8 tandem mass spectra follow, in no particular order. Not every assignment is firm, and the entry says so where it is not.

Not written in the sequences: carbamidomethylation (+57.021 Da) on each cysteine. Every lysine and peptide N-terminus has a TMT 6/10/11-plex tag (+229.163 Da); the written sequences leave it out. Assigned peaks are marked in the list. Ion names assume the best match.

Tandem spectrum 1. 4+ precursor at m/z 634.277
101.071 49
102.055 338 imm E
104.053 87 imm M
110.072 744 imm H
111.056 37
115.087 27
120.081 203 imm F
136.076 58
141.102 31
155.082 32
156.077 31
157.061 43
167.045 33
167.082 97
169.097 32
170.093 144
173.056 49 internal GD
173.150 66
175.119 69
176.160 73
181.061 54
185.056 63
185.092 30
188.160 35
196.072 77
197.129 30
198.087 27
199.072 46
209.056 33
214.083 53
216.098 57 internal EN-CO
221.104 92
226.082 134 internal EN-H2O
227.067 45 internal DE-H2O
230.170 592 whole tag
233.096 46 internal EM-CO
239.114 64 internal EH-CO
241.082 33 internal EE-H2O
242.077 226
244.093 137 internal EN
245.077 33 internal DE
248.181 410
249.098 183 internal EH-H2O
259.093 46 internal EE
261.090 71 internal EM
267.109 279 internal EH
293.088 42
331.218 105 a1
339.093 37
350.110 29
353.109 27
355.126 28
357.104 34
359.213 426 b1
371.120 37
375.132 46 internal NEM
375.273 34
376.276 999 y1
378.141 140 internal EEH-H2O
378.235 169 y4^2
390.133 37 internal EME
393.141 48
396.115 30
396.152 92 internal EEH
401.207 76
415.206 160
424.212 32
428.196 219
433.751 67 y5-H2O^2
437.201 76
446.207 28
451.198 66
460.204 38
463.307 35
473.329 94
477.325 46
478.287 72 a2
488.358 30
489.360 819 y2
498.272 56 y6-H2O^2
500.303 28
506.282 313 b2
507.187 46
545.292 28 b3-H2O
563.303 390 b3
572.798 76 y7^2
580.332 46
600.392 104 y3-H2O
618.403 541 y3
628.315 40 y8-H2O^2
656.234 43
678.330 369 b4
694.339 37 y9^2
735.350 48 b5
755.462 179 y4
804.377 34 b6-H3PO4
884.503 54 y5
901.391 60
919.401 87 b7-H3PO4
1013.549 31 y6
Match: EFGDGS[Phospho]DENEMEEHELK selected as M+1
Confidence: 99%
Could also be: n/a
Share of listed intensity explained: 71%
Protein match: DnaJ homolog subfamily C member 21 (DNAJC21, Q5F1R6)

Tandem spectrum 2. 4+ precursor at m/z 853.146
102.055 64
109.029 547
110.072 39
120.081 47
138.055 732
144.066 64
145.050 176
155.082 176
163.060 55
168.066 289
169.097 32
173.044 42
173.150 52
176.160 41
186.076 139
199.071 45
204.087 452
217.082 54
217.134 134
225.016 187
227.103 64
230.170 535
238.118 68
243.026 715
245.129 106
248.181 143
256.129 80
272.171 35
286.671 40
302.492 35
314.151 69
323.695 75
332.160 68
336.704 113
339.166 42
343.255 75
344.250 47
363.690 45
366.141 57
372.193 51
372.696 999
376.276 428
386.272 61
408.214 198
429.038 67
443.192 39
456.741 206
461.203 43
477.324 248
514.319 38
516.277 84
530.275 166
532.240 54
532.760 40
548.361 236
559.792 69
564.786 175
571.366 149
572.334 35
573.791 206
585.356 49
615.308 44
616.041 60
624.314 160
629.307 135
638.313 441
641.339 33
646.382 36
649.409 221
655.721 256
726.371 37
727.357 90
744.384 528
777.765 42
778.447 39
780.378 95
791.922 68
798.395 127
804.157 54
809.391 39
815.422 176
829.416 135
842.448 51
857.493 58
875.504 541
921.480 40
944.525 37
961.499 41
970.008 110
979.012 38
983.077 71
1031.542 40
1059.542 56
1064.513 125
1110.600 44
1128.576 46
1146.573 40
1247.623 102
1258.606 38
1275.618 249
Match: unknown

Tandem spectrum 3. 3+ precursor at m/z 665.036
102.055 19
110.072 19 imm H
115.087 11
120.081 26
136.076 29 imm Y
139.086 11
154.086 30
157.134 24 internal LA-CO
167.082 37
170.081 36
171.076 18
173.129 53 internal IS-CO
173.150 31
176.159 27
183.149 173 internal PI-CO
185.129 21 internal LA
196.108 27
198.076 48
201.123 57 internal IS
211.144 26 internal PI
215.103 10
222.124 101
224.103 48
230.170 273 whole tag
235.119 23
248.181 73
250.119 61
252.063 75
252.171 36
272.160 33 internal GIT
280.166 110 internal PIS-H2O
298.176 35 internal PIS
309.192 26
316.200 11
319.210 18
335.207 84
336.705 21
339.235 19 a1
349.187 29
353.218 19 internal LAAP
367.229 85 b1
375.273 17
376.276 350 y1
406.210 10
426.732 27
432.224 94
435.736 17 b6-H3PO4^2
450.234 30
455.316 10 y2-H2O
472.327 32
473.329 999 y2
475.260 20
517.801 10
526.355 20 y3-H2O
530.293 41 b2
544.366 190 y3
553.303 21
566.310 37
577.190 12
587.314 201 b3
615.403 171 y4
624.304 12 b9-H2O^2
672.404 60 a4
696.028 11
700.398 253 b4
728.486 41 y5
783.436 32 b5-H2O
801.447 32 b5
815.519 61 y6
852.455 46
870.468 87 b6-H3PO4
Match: HYGITS[Phospho]PISLAAPK
Confidence: 98%
Could also be: n/a
Share of listed intensity explained: 73%
Protein match: Poly(A) polymerase alpha (PAPOLA, P51003)

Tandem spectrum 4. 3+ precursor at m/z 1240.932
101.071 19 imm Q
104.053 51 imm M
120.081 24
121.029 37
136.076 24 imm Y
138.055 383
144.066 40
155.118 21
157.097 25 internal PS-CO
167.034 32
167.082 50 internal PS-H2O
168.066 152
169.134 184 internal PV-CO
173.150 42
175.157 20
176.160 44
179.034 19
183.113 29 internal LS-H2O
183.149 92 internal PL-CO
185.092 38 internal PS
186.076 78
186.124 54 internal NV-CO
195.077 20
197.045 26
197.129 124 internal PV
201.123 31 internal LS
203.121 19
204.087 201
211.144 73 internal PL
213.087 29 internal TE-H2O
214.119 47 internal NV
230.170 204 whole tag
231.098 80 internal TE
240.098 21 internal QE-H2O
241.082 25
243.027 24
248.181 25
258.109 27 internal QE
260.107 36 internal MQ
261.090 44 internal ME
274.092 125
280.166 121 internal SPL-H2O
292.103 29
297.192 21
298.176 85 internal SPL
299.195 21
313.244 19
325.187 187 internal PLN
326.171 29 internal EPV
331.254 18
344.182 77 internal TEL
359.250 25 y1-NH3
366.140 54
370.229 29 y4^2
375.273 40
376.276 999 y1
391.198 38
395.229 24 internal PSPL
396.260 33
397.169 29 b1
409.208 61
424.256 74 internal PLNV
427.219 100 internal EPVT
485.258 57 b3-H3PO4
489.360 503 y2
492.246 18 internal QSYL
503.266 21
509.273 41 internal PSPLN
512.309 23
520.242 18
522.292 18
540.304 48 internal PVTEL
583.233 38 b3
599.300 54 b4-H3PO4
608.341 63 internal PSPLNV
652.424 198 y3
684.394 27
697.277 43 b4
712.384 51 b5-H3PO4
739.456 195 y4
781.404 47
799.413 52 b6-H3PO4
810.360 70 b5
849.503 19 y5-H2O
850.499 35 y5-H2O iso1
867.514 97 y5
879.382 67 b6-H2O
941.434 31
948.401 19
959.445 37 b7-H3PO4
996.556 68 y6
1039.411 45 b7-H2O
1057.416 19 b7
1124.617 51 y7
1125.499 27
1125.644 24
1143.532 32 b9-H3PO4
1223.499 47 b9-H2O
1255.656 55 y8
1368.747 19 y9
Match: S[Phospho]ADNLSCPSPLNVMEPVTELMQEQSYLK selected as M+2
Confidence: 95%
Could also be: n/a
Share of listed intensity explained: 72%
Protein match: Protein ITPRID2 (ITPRID2, P28290)

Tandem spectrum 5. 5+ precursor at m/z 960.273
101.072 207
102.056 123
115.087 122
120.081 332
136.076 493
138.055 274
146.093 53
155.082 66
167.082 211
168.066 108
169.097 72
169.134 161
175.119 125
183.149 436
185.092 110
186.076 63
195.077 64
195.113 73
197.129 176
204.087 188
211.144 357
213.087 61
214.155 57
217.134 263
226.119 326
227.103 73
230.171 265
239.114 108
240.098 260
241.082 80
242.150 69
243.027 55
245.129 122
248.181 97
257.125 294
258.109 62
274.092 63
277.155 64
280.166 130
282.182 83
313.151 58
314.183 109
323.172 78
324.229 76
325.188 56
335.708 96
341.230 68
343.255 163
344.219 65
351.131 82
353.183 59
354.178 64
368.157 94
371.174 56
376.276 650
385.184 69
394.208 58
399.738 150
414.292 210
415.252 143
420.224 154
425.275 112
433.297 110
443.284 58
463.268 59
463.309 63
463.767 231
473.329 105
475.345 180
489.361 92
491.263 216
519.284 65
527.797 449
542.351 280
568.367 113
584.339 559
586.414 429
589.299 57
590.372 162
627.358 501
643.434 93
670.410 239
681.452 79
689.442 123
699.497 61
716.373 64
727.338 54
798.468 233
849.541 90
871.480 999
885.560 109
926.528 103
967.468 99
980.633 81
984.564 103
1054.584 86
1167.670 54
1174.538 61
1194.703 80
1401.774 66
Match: no peptide assigned

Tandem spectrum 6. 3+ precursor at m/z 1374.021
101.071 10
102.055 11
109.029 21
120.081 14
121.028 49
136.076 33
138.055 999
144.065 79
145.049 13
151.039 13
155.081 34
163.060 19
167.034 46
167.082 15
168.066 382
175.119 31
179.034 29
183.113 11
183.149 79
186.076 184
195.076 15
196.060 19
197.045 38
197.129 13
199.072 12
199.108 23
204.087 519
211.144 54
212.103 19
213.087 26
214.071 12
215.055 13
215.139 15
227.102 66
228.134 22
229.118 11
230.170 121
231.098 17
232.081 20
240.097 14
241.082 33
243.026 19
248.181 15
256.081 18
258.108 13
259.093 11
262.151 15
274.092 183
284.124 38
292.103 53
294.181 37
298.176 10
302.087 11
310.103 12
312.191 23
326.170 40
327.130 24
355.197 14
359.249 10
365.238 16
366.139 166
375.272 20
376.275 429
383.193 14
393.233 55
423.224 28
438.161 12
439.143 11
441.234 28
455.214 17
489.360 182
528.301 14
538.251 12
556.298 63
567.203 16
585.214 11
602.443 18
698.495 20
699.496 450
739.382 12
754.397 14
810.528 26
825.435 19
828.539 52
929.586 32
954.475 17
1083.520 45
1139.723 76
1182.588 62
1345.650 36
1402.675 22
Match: not identified

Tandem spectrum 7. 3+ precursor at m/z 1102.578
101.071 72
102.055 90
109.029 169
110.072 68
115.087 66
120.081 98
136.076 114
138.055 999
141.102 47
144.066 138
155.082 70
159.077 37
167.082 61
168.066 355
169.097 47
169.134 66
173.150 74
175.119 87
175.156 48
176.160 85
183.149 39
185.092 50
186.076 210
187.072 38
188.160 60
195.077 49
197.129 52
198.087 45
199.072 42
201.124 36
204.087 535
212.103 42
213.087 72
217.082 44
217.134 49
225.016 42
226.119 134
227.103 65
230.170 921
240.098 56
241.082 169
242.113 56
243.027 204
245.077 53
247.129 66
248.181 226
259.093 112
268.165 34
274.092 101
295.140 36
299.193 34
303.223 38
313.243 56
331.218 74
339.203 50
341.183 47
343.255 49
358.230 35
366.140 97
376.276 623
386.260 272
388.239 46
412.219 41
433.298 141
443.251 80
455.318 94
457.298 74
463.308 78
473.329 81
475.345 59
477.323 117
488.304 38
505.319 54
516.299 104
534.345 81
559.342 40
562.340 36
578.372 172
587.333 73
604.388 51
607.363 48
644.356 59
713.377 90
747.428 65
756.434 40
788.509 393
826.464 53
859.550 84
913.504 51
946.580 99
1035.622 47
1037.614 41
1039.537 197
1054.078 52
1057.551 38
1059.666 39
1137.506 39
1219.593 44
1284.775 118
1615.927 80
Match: none found

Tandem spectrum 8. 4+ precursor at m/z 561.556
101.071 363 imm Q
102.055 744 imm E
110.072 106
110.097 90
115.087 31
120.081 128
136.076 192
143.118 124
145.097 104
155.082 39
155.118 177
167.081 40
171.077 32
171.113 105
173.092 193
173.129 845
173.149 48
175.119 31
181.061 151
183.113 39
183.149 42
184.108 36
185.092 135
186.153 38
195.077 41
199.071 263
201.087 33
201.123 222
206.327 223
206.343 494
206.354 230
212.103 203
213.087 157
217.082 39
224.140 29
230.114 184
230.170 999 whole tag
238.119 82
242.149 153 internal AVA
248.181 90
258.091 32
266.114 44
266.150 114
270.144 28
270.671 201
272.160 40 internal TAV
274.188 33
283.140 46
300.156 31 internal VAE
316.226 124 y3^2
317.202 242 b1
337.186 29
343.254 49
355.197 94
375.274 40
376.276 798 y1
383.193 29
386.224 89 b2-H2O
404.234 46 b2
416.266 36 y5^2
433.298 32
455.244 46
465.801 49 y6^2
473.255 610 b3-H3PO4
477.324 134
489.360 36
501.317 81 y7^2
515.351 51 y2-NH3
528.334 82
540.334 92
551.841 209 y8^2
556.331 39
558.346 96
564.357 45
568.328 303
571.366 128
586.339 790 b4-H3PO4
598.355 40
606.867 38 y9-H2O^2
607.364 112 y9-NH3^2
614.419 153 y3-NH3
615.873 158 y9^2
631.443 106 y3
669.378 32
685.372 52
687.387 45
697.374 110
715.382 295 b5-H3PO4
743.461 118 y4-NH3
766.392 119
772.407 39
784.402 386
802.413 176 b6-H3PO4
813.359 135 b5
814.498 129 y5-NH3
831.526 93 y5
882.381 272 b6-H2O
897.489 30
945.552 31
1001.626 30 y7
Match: SSS[Phospho]LESLQTAVAEVRK
Confidence: 95%
Could also be: SS[Phospho]SLESLQTAVAEVRK (5%)
The fragments leave the site open.
Share of listed intensity explained: 49%
Protein match: Partitioning defective 3 homolog B (PARD3B, Q8TEW8)

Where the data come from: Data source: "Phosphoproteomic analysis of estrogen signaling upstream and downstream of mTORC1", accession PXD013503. The sample analysed here came from Homo sapiens. The instrument used was Q Exactive.